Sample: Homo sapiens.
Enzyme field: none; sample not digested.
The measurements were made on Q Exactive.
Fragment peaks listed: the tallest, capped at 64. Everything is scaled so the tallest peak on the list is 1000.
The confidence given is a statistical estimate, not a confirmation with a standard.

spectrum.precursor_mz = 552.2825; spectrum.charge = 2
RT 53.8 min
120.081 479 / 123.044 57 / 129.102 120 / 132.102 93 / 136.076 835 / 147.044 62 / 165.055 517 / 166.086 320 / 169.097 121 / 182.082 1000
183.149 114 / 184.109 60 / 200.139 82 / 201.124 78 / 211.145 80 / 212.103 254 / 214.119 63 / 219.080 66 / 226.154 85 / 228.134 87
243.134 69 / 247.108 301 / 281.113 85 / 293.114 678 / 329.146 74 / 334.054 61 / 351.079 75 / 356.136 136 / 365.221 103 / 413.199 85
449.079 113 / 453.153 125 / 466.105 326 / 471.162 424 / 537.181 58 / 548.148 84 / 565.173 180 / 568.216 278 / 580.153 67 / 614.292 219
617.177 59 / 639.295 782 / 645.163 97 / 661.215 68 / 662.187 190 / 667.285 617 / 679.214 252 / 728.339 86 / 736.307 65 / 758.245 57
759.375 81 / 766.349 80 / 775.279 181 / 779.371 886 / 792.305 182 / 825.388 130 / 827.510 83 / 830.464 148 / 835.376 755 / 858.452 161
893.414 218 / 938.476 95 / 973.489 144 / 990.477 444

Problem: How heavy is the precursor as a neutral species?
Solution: 1102.550 Da, i.e. (m/z − 1.00728) × 2.

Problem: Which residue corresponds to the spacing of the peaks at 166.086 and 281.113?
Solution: The spacing of 115.027 matches aspartate (D), whose residue mass is 115.027.

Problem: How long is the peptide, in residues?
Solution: Its length is 9 residues.

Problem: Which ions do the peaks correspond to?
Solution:
imm(F) 120.081
y1 166.086
a2 183.149
b2 211.145
y2 281.113
y6 779.371
y7 893.414
b8 938.476
y8 990.477

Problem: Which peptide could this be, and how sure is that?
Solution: LPNPKSWDF, 0.99

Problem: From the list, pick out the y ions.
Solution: y1, y2, y6, y7 and y8.